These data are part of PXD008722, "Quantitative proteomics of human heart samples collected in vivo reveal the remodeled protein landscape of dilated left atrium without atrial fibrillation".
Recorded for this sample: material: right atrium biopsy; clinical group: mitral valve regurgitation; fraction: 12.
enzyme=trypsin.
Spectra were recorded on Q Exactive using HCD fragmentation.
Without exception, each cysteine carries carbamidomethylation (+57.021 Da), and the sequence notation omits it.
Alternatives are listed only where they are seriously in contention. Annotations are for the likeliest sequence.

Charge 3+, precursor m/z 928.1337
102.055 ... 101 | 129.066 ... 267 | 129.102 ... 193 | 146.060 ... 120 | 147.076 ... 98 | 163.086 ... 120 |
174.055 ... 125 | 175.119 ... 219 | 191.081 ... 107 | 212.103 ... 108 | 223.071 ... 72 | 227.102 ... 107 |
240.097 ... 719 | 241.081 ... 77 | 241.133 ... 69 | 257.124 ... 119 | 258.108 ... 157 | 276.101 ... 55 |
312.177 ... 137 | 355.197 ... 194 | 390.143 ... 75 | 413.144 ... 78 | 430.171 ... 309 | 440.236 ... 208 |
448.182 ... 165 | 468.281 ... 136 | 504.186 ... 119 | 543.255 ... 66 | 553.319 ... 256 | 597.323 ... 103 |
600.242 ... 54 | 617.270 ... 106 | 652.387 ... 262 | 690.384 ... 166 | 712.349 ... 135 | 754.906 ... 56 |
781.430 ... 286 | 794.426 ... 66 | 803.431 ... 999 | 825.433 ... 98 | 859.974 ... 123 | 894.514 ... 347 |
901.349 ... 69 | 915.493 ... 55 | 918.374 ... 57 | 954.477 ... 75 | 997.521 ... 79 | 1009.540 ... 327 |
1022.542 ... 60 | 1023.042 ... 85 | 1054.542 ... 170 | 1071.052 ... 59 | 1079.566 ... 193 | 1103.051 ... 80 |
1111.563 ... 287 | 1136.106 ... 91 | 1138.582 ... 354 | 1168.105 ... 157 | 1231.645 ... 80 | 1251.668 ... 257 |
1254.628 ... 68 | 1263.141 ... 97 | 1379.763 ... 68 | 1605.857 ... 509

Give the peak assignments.
ion	m/z
y13 2+	803.431
b2-H2O	240.097
y13	1605.857
y9	1138.582
y7	894.514
y8	1009.540
b3-H2O	430.171
y18 2+	1111.563
y6	781.430
y5	652.387
y10	1251.668
y4	553.319
y1	175.119
y3	440.236
int PEK	355.197
y18-CH4SO 2+	1079.566
y17 2+	1054.542
y11 2+	690.384
b3	448.182
b2	258.108
y19 2+	1168.105
y2	312.177
int IPEK	468.281
int PEKLED	712.349
y14 2+	859.974
int NNM(ox)Q	504.186
int PE	227.102
int PEKLE	597.323
a1	102.055
y20 2+	1263.141
y19-CH4SO 2+	1136.106
y17-CH4SO 2+ M+1	1023.042
y18-NH3 2+	1103.051
y16 2+	997.521
b2-NH3	241.081
int NM(ox)Q	390.143
y11	1379.763
y20-NH3 2+	1254.628
y13-H2O 2+	794.426
b4-H2O	543.255
y17-CH4SO 2+	1022.542
b7-H2O	918.374
y12 2+	754.906
int M(ox)Q	276.101
y15-NH3 2+	915.493

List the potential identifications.
EQW(kyn)LNNM(ox)QIPEKLEDLEVIQHR (prob. 0.90)

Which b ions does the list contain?
b2 and b3.